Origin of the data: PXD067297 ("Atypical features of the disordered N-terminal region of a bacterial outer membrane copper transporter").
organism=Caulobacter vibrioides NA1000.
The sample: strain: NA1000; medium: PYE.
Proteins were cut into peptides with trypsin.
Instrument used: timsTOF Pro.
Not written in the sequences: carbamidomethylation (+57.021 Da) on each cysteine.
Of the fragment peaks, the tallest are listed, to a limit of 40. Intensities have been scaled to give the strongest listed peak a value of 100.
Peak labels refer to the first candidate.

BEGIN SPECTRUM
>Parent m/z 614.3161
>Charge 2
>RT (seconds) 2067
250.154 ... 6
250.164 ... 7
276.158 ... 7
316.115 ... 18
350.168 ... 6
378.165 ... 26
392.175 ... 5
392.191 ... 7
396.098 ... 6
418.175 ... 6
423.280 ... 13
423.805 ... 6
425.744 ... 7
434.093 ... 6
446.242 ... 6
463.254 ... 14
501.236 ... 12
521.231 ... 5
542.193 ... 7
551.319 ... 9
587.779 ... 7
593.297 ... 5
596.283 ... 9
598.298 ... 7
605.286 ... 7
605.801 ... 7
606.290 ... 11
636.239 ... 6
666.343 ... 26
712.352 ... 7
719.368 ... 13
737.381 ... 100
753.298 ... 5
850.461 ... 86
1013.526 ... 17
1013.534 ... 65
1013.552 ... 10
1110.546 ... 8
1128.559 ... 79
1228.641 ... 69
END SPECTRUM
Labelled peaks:
  737.381 y6
  850.461 y7
  1128.559 y9
  1013.534 y8
  666.343 y5
  378.165 b3
  316.115 int(ADE)
  719.368 y6-18
  551.319 y4
  1110.546 y9-18
  605.801 parent-17^2
  425.744 y7^2
  350.168 a3
Best match: VDYLADEFKK
P(correct): 0.99
Molecular formula: C57H86N12O18; Monoisotopic mass: 1226.6183 Da; Mass error: -0.5 ppm; Matched intensity: 62%; Bonds covered: 6 of 9; Taxon: Caulobacter vibrioides; Observed mass: 1226.618 Da; Termini: one end was not made by the enzyme; Order not fixed by the main ion series: E7-K10